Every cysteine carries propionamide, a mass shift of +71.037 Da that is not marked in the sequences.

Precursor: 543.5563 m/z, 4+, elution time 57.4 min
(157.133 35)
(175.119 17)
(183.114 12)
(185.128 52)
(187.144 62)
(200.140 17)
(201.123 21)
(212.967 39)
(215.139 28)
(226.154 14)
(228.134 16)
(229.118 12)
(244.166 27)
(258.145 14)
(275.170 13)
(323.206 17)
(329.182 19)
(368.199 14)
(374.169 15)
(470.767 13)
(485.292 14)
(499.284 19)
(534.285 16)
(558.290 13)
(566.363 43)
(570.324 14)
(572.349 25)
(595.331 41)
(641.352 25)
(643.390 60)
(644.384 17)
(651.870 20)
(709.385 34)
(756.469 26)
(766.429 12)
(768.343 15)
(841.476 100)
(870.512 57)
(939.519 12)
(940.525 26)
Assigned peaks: a2 157.133; b2 185.128; internal-QV-CO 200.140; internal-LD-CO 201.123; internal-KP 226.154; internal-QV 228.134; internal-LD 229.118; a3 244.166; y2-NH3 258.145; y2 275.170; y9^2 485.292; b5 499.284; b6 570.324; y11^2 595.331; b7 641.352; y12^2 651.870; y13^2 709.385; y8 841.476
Top hit: IASQVAALDLGYKPGVEAIQK
Chance of being right: 0.99
Monoisotopic mass: 2170.1998 Da | Error: -1.7 ppm | Explained intensity: 47% | Backbone bonds with an ion: 10 of 20 | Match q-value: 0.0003 | Taxon: Bos taurus | Neutral mass: 2170.196 Da

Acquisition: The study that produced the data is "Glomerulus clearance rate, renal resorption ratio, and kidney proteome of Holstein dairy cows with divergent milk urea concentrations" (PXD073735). This one is from Bos taurus. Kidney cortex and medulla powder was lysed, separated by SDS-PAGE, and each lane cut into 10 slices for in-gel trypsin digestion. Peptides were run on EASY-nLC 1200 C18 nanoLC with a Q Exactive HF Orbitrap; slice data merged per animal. Recorded for this sample: strain: German Holstein; material: kidney cortex and medulla; medium: total mixed ration, 15% crude protein. Protease for the digest: trypsin. Acquisition was done on Q Exactive HF.